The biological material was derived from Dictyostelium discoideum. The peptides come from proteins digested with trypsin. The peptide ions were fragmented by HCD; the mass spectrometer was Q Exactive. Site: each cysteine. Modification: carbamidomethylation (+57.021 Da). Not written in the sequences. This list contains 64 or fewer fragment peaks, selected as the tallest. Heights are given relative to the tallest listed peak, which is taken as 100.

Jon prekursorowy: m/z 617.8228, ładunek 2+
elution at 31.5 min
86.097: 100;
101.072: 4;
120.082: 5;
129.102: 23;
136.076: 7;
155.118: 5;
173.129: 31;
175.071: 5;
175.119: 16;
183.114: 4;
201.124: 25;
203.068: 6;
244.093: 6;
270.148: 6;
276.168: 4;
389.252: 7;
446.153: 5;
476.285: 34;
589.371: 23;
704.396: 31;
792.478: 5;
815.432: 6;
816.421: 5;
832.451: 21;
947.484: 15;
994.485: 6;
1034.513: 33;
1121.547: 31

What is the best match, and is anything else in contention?
LSSDQDISLTR
Chance of being right: 99%

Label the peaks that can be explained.
86.097 [imm(L/I)]; 101.072 [imm(Q)]; 173.129 [a2]; 175.071 [internal SS]; 175.119 [y1]; 183.114 [b2-H2O]; 201.124 [b2]; 203.068 [internal SD]; 244.093 [internal DQ]; 270.148 [b3-H2O]; 276.168 [y2]; 389.252 [y3]; 446.153 [internal SDQD]; 476.285 [y4]; 589.371 [y5]; 704.396 [y6]; 815.432 [y7-NH3]; 832.451 [y7]; 947.484 [y8]; 1034.513 [y9]; 1121.547 [y10]

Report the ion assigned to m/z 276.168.
You are looking at y2 at m/z 276.168, which corresponds to the last 2 residues (TR), charge 1+.

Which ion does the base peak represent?
m/z 86.097 corresponds to imm(L/I), i.e. the immonium ion of leucine or isoleucine.